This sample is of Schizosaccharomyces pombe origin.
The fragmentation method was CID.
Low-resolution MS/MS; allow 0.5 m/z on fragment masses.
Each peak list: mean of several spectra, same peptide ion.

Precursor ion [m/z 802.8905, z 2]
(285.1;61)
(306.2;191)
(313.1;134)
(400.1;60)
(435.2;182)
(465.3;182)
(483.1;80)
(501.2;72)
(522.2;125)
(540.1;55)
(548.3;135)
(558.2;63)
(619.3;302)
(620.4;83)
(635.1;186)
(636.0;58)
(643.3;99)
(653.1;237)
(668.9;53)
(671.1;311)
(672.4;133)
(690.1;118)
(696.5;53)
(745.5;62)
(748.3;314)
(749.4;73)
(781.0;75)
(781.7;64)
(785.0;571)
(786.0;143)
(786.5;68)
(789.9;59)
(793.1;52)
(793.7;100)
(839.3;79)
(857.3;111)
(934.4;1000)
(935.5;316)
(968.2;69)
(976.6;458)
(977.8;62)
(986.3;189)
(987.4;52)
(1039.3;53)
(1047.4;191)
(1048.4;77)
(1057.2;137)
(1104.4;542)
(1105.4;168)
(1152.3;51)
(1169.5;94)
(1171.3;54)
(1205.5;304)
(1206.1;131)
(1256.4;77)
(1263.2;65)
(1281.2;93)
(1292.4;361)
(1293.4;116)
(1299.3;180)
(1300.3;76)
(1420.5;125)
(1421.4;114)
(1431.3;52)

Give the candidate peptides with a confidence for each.
PSGASTGIWEALEMR, 99%

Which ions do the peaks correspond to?
285.1 -> a4, 306.2 -> y2, 313.1 -> b4, 400.1 -> b5, 435.2 -> y3, 483.1 -> b6-H2O, 501.2 -> b6, 540.1 -> b7-H2O, 548.3 -> y4, 558.2 -> b7, 619.3 -> y5, 620.4 -> y5 13C, 643.3 -> a8, 653.1 -> b8-H2O, 671.1 -> b8, 748.3 -> y6, 749.4 -> y6 13C, 793.7 -> precursor-H2O++, 839.3 -> b9-H2O, 857.3 -> b9, 934.4 -> y7, 935.5 -> y7 13C, 986.3 -> b10, 987.4 -> b10 13C, 1039.3 -> b11-H2O, 1047.4 -> y8, 1048.4 -> y8 13C, 1057.2 -> b11, 1104.4 -> y9, 1105.4 -> y9 13C, 1205.5 -> y10, 1292.4 -> y11, 1293.4 -> y11 13C, 1299.3 -> b13, 1300.3 -> b13 13C, 1420.5 -> y13, 1421.4 -> y13 13C

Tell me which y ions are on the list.
y2, y3, y4, y5, y6, y7, y8, y9, y10, y11 and y13.

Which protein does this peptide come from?
Enolase 1-1 (eno101, P40370), residues 36 to 50.

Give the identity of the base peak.
The identity of the m/z 934.4 peak is y7: the last 7 residues (WEALEMR), charge 1+.

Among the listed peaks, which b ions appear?
b4, b5, b6, b7, b8, b9, b10, b11 and b13.